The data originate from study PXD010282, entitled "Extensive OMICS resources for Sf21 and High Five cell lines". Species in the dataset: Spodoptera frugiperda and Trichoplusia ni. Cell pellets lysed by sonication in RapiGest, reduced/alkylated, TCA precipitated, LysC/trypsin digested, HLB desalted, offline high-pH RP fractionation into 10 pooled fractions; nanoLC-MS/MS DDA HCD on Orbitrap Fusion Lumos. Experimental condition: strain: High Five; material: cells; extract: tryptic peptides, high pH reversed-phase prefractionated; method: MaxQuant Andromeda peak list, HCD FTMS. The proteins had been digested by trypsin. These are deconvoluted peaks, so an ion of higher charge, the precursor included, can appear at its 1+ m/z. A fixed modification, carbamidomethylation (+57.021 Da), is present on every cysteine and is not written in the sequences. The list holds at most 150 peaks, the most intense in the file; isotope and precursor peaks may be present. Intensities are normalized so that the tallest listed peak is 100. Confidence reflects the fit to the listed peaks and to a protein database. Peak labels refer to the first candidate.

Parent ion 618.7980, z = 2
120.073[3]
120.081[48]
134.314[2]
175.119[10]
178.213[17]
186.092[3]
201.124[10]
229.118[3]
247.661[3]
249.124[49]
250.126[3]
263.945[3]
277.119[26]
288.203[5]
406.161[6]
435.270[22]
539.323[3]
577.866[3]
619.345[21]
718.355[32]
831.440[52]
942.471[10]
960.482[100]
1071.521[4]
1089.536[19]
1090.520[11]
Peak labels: 175.119 is y1 +R, 435.270 is y3 +LF, 718.355 is y6 +N[Ammonia-loss]AD, 831.440 is y7 +L, 960.482 is y8 +E, 1089.536 is y9 +E, 277.119 is b2 +FE, 406.161 is b3 +E, 942.471 is y8-H2O, 1071.521 is y9-H2O, 249.124 is a2, 201.124 is int(DL-CO), 229.118 is int(DL), 120.081 is F immonium, 250.126 is a2 isotope
Interpretation: FEELN[Ammonia-loss]ADLFR, 0.70
Precursor neutral mass: 1235.581 Da